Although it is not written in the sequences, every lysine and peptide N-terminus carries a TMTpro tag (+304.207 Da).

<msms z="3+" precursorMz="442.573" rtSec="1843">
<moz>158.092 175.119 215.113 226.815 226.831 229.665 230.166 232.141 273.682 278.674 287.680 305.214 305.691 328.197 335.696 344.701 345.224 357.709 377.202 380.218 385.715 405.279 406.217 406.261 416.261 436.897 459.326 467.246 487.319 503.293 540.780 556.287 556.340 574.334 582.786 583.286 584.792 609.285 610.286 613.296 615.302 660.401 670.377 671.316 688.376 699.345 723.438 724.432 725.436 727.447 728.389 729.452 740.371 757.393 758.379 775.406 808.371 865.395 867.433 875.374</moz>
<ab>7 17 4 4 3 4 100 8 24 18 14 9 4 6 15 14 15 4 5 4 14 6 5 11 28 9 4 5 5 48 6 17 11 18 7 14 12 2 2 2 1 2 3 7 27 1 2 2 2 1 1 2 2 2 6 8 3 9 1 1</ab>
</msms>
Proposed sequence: RGHDYFAR, probability 99%
Mods: only the fixed ones; Molecular formula: C53[13C]7H89N17[15N]2O15; Backbone bonds with an ion: 7 of 7; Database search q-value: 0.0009; Protein: ATP synthase gamma chain (atpG, Q6MGM6); Position in protein: 121-128; Protein's organism: Bdellovibrio bacteriovorus; Neutral mass: 1324.697 Da; Order taken from the database: none
Assigned peaks:
y1	175.12
y4	556.29
y5	671.32
y6	808.37
y7	865.40
b3 2+	328.20
b4 2+	385.72
b5 2+	467.25
b6 2+	540.78
y1-NH3	158.09
b4-NH3 2+	377.20
precursor-NH3 3+	436.90
whole tag	305.21

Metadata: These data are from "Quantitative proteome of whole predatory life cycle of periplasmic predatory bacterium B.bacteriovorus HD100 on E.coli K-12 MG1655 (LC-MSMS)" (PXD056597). Sample source (organism): Bdellovibrio bacteriovorus HD100. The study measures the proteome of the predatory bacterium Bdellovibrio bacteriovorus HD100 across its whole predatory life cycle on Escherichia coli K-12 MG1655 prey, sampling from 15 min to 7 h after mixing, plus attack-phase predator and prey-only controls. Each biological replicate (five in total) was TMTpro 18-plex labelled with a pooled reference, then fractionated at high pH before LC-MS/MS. Experimental condition: strain: HD100 and K-12 MG1655; material: cell pellet; genotype: wild type; medium: Ca/HEPES buffer. Digest: trypsin. The peptides were measured on Orbitrap Fusion Lumos.